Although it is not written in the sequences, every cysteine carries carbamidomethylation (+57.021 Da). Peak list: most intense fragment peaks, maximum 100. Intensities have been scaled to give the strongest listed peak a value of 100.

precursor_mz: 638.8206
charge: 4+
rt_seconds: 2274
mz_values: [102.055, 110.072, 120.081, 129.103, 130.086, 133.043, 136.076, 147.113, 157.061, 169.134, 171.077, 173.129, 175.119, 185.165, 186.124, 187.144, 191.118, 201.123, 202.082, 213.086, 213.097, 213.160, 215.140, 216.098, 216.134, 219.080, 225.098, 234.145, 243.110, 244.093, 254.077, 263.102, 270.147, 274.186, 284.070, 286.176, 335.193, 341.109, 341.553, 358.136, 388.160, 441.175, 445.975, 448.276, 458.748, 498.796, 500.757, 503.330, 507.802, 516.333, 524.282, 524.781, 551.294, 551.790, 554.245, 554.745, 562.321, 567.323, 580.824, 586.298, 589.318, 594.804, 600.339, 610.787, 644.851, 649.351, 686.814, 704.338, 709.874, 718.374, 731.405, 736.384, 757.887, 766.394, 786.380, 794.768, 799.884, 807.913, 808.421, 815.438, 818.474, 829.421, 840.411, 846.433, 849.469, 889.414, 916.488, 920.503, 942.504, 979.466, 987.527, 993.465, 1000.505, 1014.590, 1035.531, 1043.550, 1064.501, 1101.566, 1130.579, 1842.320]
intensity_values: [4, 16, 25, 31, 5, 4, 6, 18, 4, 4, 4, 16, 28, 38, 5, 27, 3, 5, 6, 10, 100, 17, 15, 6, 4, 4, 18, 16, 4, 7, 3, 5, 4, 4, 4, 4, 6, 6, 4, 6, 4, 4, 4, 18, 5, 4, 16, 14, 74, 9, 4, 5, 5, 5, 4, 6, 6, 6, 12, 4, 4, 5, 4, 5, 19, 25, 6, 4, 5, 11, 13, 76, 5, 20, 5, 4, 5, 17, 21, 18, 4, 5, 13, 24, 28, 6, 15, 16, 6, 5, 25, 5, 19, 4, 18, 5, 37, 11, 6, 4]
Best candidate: VLFRPSDTANSSNQDALSSNTSLK
Match confidence: 95%
PTMs: none | Chemical formula: C106H174N32O41 | Calculated mass: 2551.2514 Da | Mass error: +0.7 ppm | Share of listed intensity explained: 35% | Bond coverage: 15 of 23 | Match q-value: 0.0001 | From protein: ER membrane protein complex subunit 5 (MMGT1, Q8N4V1) | Taxon: Homo sapiens
Peak identities:
147.113,y1 +K
448.276,y4 +TSL
562.321,y5 +N
649.351,y6 +S
736.384,y7 +S
849.469,y8 +L
920.503,y9 +A
1035.531,y10 +D
213.160,b2 +VL
516.333,b4 +FR
815.438,b7 +PSD
916.488,b8 +T
458.748,b8++
987.527,b9 +A
1101.566,b10 +N
551.294,b10++
594.804,b11++ +S
129.103,y1-H2O
130.086,y1-NH3
718.374,y7-H2O
185.165,a2
358.136,internal NQD
120.081,imm. F

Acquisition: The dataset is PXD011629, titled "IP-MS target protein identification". Conditions of this sample: material: SDS-PAGE gel band of immunoprecipitate; treatment: immunoprecipitation with monoclonal antibody; extract: antibody pull-down, in-gel digest. Proteins were digested with trypsin. Fragmentation: HCD.